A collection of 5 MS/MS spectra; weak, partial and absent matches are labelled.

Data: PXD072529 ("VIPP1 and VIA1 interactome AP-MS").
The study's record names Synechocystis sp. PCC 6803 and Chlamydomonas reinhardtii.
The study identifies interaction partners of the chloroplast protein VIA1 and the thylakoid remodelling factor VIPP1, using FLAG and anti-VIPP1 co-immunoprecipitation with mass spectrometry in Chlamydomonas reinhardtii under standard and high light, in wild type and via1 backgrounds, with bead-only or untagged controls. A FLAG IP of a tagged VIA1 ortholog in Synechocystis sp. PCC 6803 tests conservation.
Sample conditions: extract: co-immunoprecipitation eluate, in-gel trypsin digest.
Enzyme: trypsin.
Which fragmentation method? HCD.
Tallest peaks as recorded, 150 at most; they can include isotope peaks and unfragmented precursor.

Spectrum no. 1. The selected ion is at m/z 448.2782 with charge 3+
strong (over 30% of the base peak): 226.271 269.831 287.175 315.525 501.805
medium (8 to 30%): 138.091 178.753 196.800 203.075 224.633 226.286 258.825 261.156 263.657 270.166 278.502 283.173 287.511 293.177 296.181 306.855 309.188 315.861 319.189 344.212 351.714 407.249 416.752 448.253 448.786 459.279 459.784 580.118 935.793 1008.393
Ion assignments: none made
ID: no peptide assigned

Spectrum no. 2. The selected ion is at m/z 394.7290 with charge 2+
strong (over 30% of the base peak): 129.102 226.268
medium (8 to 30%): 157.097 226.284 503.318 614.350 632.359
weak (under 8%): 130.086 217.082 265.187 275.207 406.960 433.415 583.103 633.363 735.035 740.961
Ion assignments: 275.207 = y2 +KK, 503.318 = y4 +DL, 632.359 = y5 +E, 157.097 = b2 +GV, 130.086 = y1-NH3, 614.350 = y5-H2O, 129.102 = a2, 633.363 = y5 isotope
ID: GVEDLKK [medium]

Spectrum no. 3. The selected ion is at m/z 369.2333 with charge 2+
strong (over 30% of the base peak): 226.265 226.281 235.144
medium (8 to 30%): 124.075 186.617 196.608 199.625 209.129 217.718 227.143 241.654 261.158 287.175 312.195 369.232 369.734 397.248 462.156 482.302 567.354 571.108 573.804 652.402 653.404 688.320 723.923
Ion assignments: none made
ID: unknown

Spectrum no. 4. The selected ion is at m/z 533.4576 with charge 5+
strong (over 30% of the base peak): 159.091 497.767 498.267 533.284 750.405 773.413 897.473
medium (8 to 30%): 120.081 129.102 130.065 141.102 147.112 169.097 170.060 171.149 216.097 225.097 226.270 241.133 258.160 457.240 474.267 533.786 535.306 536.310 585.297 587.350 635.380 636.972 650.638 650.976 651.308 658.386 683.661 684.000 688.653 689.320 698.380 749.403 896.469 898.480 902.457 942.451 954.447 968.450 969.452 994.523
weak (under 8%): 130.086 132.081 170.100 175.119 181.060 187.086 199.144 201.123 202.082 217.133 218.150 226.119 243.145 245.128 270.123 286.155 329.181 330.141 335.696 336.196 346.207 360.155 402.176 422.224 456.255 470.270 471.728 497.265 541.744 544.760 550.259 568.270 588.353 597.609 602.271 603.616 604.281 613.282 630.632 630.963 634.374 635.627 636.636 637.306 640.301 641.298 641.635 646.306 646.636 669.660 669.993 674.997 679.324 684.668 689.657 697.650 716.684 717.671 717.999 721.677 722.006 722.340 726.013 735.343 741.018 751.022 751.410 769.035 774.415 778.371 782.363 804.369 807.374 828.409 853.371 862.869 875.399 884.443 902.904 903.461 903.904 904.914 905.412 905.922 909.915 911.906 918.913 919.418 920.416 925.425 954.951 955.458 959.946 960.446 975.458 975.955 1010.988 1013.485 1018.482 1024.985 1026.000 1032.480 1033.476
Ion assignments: none made
ID: no reliable match

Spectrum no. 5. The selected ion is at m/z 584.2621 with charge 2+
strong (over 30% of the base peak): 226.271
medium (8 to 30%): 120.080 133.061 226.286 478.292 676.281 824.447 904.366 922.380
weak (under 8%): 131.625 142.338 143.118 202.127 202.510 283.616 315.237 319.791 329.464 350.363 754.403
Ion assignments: none made
ID: unidentified